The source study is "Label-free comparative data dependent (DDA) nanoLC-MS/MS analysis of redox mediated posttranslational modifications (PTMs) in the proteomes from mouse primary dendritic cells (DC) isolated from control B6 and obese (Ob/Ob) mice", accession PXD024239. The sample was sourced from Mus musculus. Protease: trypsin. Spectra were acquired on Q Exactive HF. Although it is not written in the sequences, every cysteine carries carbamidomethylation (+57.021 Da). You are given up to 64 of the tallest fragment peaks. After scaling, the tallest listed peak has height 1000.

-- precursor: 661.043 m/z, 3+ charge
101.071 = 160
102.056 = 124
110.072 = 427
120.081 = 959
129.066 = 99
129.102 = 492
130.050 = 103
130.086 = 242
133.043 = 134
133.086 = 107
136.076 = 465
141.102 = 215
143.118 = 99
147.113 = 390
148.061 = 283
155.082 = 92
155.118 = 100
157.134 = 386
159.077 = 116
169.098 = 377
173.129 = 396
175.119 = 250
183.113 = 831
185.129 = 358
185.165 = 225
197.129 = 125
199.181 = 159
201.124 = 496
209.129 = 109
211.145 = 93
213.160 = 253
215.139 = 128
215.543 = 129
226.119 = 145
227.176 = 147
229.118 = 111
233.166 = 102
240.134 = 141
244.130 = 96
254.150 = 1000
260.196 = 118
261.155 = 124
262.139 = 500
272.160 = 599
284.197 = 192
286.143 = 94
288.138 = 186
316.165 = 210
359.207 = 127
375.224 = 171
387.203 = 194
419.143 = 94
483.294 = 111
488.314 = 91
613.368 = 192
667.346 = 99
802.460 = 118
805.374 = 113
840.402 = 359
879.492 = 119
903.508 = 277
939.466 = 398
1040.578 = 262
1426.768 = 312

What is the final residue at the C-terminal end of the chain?
Lysine (K).

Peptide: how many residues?
A total of 19 residues.

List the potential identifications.
LSALVAPAFAHTSQVLIDK
Probability: 0.99

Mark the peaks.
147.11  y1
262.14  y2
375.22  y3
488.31  y4
802.46  y7
903.51  y8
1040.58  y9
1426.77  y13
201.12  b2
272.16  b3
129.10  y1-H2O
130.09  y1-NH3
244.13  y2-H2O
183.11  b2-H2O
254.15  b3-H2O
173.13  a2
141.10  internal-AP-CO
157.13  internal-AL-CO
159.08  internal-SA
169.10  internal-AP
185.13  internal-AL
185.17  internal-LV-CO
199.18  internal-LI-CO
213.16  internal-LV
227.18  internal-LI
229.12  internal-ID
240.13  internal-APA
284.20  internal-ALV
316.17  internal-PAF
387.20  internal-APAF
101.07  Q immonium
110.07  H immonium
120.08  F immonium

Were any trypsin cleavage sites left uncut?
Count: 0.

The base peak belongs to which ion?
What appears at m/z 254.150 is b3-H2O, namely the first 3 residues (LSA), charge 1+ after loss of water.